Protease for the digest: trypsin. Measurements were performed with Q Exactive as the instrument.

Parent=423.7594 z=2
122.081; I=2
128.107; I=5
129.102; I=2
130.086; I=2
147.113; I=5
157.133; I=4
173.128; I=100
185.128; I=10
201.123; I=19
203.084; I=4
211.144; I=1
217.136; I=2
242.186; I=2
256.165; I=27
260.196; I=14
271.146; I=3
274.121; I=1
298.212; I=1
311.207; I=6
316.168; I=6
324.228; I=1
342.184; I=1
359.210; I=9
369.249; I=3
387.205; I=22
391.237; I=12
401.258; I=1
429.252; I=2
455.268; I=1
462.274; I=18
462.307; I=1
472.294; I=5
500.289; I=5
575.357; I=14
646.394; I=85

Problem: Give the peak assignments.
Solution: y1 +K (147.113), y2 +I (260.196), y3 +M (391.237), y4 +A (462.274), y5 +L (575.357), y6 +A (646.394), b2 +SI (201.123), y1-H2O (129.102), y1-NH3 (130.086), y2-H2O (242.186), a2 (173.128), IA-CO internal (157.133), IA internal (185.128), AM internal (203.084), ALA internal (256.165), IAL internal (298.212), LAM internal (316.168), IALA internal (369.249), ALAM internal (387.205), LAMI internal (429.252)

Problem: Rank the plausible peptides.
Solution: SIALAMIK, probability 0.99